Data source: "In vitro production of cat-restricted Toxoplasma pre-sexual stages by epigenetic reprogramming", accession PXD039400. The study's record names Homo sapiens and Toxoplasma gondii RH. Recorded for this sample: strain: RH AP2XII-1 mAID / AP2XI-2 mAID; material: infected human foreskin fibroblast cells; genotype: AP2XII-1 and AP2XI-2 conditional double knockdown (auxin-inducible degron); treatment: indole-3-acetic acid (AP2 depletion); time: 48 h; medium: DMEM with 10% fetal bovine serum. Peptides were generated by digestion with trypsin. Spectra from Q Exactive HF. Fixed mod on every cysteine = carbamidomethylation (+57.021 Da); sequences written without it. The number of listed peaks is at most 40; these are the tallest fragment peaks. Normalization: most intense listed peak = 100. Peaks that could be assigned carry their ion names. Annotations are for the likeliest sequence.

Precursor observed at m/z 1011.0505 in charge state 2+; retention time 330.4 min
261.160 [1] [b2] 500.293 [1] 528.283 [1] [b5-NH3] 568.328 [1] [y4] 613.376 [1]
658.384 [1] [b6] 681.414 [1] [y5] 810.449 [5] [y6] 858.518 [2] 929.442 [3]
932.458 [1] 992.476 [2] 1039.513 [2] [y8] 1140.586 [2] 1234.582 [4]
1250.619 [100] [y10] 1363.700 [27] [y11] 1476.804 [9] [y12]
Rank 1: LFVANLLPNNDELFVFR
Conf.: 99%
Modifications: none
Explained intensity: 90%
Residues the ladder does not order: L1-F2, V3-N5, P8-N9, N10-D11, F14-R17